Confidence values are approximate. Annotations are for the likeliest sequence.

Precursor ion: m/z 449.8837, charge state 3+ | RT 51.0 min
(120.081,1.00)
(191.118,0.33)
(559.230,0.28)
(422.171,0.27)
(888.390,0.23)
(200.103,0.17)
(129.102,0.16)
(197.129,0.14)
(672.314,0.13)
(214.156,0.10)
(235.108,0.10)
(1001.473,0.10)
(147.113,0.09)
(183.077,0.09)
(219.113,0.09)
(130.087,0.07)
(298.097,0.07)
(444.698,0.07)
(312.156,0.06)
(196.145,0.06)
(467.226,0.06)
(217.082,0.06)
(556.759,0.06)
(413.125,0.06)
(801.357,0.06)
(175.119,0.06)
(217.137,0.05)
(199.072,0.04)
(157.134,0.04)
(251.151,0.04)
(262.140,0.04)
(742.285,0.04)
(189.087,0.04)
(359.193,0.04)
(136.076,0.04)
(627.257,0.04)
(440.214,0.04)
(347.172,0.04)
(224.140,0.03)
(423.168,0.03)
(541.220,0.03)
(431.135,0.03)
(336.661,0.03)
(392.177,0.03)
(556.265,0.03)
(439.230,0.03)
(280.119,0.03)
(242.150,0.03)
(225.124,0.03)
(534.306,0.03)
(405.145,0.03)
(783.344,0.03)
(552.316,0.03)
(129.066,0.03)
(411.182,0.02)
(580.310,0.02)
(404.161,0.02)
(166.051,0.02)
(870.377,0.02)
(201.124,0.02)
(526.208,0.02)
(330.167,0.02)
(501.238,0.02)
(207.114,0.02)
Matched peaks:
imm F	120.08
y1-H2O	129.10
y1-NH3	130.09
y1	147.11
int(SE-CO)	189.09
a2	191.12
int(SE-H2O)	199.07
int(AQ)	200.10
int(LS)	201.12
int(QL-CO)	214.16
int(SE)	217.08
b2	219.11
int(QL)	242.15
int(LH)	251.15
y2	262.14
y4^2	280.12
int(HC(cam))	298.10
int(LSE-H2O)	312.16
int(LSE)	330.17
y5^2	336.66
b3	347.17
y6-H2O^2	392.18
y3-H2O	404.16
y3-NH3	405.15
int(LHC(cam))	411.18
int(HC(cam)D)	413.13
y3	422.17
y7^2	444.70
int(SELH)	467.23
y8^2	501.24
int(LHC(cam)D)	526.21
y4-H2O	541.22
y9-H2O^2	556.27
y9-NH3^2	556.76
y4	559.23
y5	672.31
y6-H2O	783.34
y6	801.36
y7-H2O	870.38
y7	888.39
y8	1001.47
Leading candidate: FAQLSELHC(cam)DK
Estimated confidence: secure
Modified residues: carbamidomethylation on C9; Formula: C58H90N16O19S; Calculated monoisotopic mass: 1346.6289 Da; Residues the ladder does not order: F1-A2

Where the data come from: Organism of origin: Homo sapiens. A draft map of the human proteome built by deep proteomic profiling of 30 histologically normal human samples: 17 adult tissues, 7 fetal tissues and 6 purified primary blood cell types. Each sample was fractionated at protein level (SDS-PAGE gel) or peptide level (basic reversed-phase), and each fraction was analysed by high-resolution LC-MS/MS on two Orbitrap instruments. Recorded for this sample: clinical group: histologically normal; time: fetal; material: liver; extract: basic reversed-phase peptide fractionation; method: basic reversed-phase fractionation, LTQ Orbitrap Elite; fraction: 03. Fragmentation was carried out by HCD.